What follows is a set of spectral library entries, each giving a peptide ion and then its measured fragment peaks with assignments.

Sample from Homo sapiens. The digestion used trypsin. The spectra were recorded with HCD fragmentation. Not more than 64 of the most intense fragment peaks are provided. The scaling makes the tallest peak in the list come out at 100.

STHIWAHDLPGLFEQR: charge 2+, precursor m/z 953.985
103.345 : 9%
110.072 : 33% (imm(H))
111.352 : 7%
120.441 : 7%
129.102 : 16%
175.119 : 15% (y1)
190.725 : 8%
228.135 : 14%
251.150 : 10% (int(HI))
302.387 : 31%
303.179 : 29% (y2)
308.135 : 13% (b3-H2O)
326.144 : 100% (b3)
376.464 : 8%
411.239 : 12% (a4)
439.230 : 98% (b4)
597.317 : 9% (y10-H2O^2)
625.312 : 34% (b5)
696.346 : 54% (b6)
734.873 : 10% (y12^2)
749.402 : 10% (y6)
791.411 : 9% (y13^2)
813.431 : 11%
822.382 : 13%
833.407 : 14% (b7)
846.438 : 68% (y7)
847.462 : 15%
859.941 : 40% (y14^2)
880.407 : 12%
888.397 : 14%
900.446 : 13%
922.432 : 31%
931.448 : 16%
931.935 : 19%
935.451 : 16%
944.463 : 46%
944.962 : 91% (prec-H2O^2)
948.449 : 44% (b8)
959.540 : 50% (y8)
1023.932 : 11%
1061.528 : 19% (b9)
1062.505 : 16%
1074.561 : 31% (y9)
1211.618 : 71% (y10)
1212.647 : 14%
1282.655 : 74% (y11)
1409.577 : 9%
1468.731 : 92% (y12)
1581.839 : 13% (y13)
Posterior probability: 99%

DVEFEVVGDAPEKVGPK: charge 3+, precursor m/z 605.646
127.088 : 7%
129.103 : 15% (y1-H2O)
130.087 : 2% (y1-NH3)
136.076 : 6%
137.117 : 5%
142.087 : 7%
147.114 : 3% (y1)
155.127 : 3%
157.097 : 3% (int(VG))
169.097 : 6% (int(AP))
173.130 : 7%
175.120 : 3%
183.113 : 6%
183.150 : 3%
184.153 : 3%
185.128 : 4%
186.216 : 3%
187.072 : 3% (int(DA))
187.108 : 100% (a2)
199.146 : 3%
201.124 : 25% (int(VE-CO))
211.108 : 5% (int(VE-H2O))
215.103 : 20% (b2)
215.139 : 3%
225.042 : 4%
227.103 : 3% (int(PE))
229.119 : 27% (int(VE))
231.114 : 8%
234.818 : 3%
245.077 : 7%
249.124 : 16% (int(EF-CO))
259.109 : 5% (int(EF-H2O))
260.200 : 4%
272.124 : 5% (int(VGD))
277.119 : 28% (int(EF))
289.164 : 4%
301.187 : 6% (y3)
328.125 : 3%
344.149 : 6% (b3)
355.198 : 6% (int(PEK))
355.992 : 3%
388.152 : 9%
399.515 : 4%
400.259 : 4% (y4)
406.164 : 7%
413.241 : 4% (y8^2)
456.159 : 4%
505.227 : 6% (int(VEFE))
548.800 : 8% (y11^2)
728.400 : 8%
742.401 : 6%
752.419 : 4%
754.459 : 26% (y7)
755.443 : 4%
783.433 : 7%
825.482 : 17% (y8)
881.438 : 6%
882.474 : 6%
940.505 : 6% (y9)
980.498 : 8% (y10-NH3)
997.526 : 35% (y10)
1096.593 : 14% (y11)
1223.302 : 5%
Posterior probability: 99%

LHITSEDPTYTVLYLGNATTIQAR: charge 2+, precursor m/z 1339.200
110.072 : 8% (imm(H))
166.062 : 10%
175.119 : 5% (y1)
178.134 : 5%
223.156 : 11% (a2)
234.124 : 21%
246.156 : 5% (y2)
251.151 : 100% (b2)
364.235 : 71% (b3)
374.215 : 14% (y3)
380.190 : 6%
447.269 : 7% (b4-H2O)
465.284 : 14% (b4)
487.298 : 7% (y4)
516.293 : 5%
534.303 : 7% (b5-H2O)
546.240 : 6%
552.312 : 6% (b5)
588.348 : 8% (y5)
663.348 : 13% (b6-H2O)
681.359 : 14% (b6)
683.298 : 7%
689.395 : 11% (y6)
760.437 : 8% (y7)
778.368 : 7% (b7-H2O)
796.385 : 79% (b7)
840.755 : 4%
841.096 : 4%
841.426 : 4%
841.763 : 5%
874.482 : 7% (y8)
893.446 : 2% (b8)
931.498 : 45% (y9)
994.478 : 6% (b9)
1044.584 : 29% (y10)
1157.553 : 12% (b10)
1207.643 : 34% (y11)
1240.577 : 5% (b11-H2O)
1258.608 : 10% (b11)
1260.652 : 10%
1282.645 : 6% (y23^2)
1320.732 : 30% (y12)
1330.202 : 12% (prec-H2O^2)
1357.685 : 9% (b12)
1358.660 : 7%
1419.791 : 13% (y13)
1470.751 : 17% (b13)
1520.849 : 21% (y14)
1522.836 : 5%
1633.820 : 11% (b14)
1634.800 : 8%
1635.823 : 5%
1683.927 : 7% (y15)
1746.903 : 10% (b15)
1784.945 : 4% (y16)
1863.991 : 2% (y17-H2O)
1864.984 : 5% (y17-NH3)
1882.016 : 61% (y17)
1997.052 : 11% (y18)
2127.056 : 6%
2213.124 : 8% (y20)
2314.153 : 12% (y21)
2427.237 : 5% (y22)
2428.179 : 4%
Posterior probability: 99%

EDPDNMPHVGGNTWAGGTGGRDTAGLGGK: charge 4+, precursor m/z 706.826
102.056 : 9% (a1)
110.072 : 19% (imm(H))
120.081 : 9%
129.103 : 27% (y1-H2O)
130.066 : 19%
130.087 : 14% (y1-NH3)
136.076 : 12%
147.113 : 18% (y1)
159.092 : 55% (imm(W))
181.061 : 23%
185.092 : 9% (int(DP-CO))
185.165 : 38%
199.072 : 33%
204.136 : 14% (y2)
213.088 : 26% (int(DP))
213.161 : 17%
217.082 : 20% (a2)
227.067 : 25% (b2-H2O)
235.120 : 36% (int(PH))
237.135 : 7% (int(HV))
245.078 : 18% (b2)
261.156 : 26% (y3)
327.131 : 43% (int(PDN))
332.648 : 10%
346.646 : 18%
458.171 : 9% (int(PDNM))
547.175 : 8%
553.189 : 9% (b5-H2O)
573.798 : 13% (y13^2)
602.310 : 73% (y14^2)
614.327 : 7%
637.828 : 100% (y15^2)
641.303 : 8%
641.552 : 16%
641.803 : 16%
645.809 : 26% (y27^4)
646.058 : 51% (y27^4 iso1)
646.310 : 36% (y27^4 iso2)
676.003 : 15% (y22^3)
676.337 : 26% (y22^3 iso1)
698.342 : 8%
702.697 : 7%
730.867 : 29% (y16^2)
781.389 : 8% (y17^2)
784.368 : 8%
790.381 : 12%
791.357 : 9%
823.041 : 7%
828.393 : 8% (y26^3)
828.725 : 21% (y26^3 iso1)
832.381 : 8%
855.073 : 9%
860.743 : 16% (y27^3)
861.075 : 58%
867.419 : 8%
886.926 : 11% (y20-NH3^2)
895.434 : 37% (y20^2)
895.936 : 55% (y20^2 iso1)
903.335 : 12%
944.967 : 20% (y21^2)
1018.370 : 17%
1062.026 : 14% (y23^2)
1062.525 : 25% (y23^2 iso1)
1203.433 : 28%
Posterior probability: 99%

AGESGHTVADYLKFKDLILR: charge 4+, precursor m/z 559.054
101.071 : 19% (a2)
102.055 : 21% (imm(E))
110.071 : 14% (imm(H))
120.081 : 21% (imm(F))
129.066 : 32% (b2)
129.102 : 53%
136.076 : 24% (imm(Y))
173.129 : 71% (int(TV-CO))
175.119 : 24% (y1)
187.071 : 5% (int(GE))
201.123 : 17% (int(TV))
210.226 : 13%
210.249 : 6%
215.138 : 10%
288.203 : 5% (y2)
302.379 : 4%
394.721 : 12%
401.286 : 5% (y3)
499.844 : 11%
501.801 : 6%
514.371 : 14% (y4)
516.832 : 11% (y8^2)
521.270 : 5%
530.294 : 17%
537.599 : 37%
544.353 : 4%
549.603 : 17%
553.610 : 15%
553.923 : 19%
554.267 : 5%
554.540 : 15%
554.794 : 15% (prec-NH3^4)
595.810 : 10%
605.345 : 12%
611.354 : 6% (y15^3)
624.360 : 5%
629.397 : 16% (y5)
630.357 : 11% (y16^3)
638.268 : 6%
653.364 : 11%
654.905 : 16% (y10^2)
659.369 : 36% (y17^3)
673.360 : 5%
690.372 : 18%
696.382 : 40%
702.389 : 19% (y18^3)
702.713 : 11%
708.375 : 4%
709.384 : 16%
712.416 : 6% (y11^2)
715.386 : 30%
721.393 : 100% (y19^3)
738.848 : 12%
747.938 : 25% (y12^2)
754.924 : 5%
757.493 : 6% (y6)
761.729 : 5%
797.472 : 15% (y13^2)
802.439 : 14%
847.999 : 31% (y14^2)
904.566 : 27% (y7)
918.451 : 20%
1032.666 : 11% (y8)
2254.772 : 12%
Posterior probability: 99%

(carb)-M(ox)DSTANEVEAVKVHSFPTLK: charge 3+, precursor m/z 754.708
163.054 : 4% (a1)
174.021 : 3%
175.119 : 11%
186.087 : 2%
191.048 : 19% (b1)
200.115 : 4%
217.064 : 5%
229.118 : 2%
243.043 : 6%
244.093 : 8%
260.197 : 5% (y2)
266.077 : 3%
271.175 : 2%
284.124 : 2%
286.103 : 3%
289.049 : 13%
300.156 : 3% (int(VEA))
303.120 : 3%
306.075 : 4% (b2)
315.131 : 4% (int(ANE))
320.146 : 5%
330.075 : 12%
340.060 : 3%
343.160 : 4% (int(NEV))
348.086 : 3%
358.070 : 8%
361.245 : 2% (y3)
376.080 : 6%
413.114 : 2%
423.098 : 3%
430.229 : 7%
431.125 : 3%
441.108 : 12%
458.297 : 18% (y4)
459.118 : 5%
499.243 : 3%
532.224 : 7%
549.254 : 3%
599.329 : 3%
605.364 : 4% (y5)
613.865 : 3% (y11^2)
678.389 : 3% (y12^2)
692.396 : 7% (y6)
725.913 : 3%
727.922 : 3% (y13^2)
734.426 : 28%
738.901 : 9%
747.414 : 100%
829.455 : 12% (y7)
849.466 : 3% (y15^2)
884.985 : 4% (y16^2)
928.523 : 8% (y8)
936.006 : 3%
962.603 : 12%
1056.617 : 9% (y9)
1093.555 : 4%
1155.677 : 5% (y10)
1174.681 : 13%
1226.732 : 4% (y11)
1311.730 : 5%
1319.705 : 2%
1355.773 : 6% (y12)
1356.764 : 7%
1455.832 : 3%
Posterior probability: 99%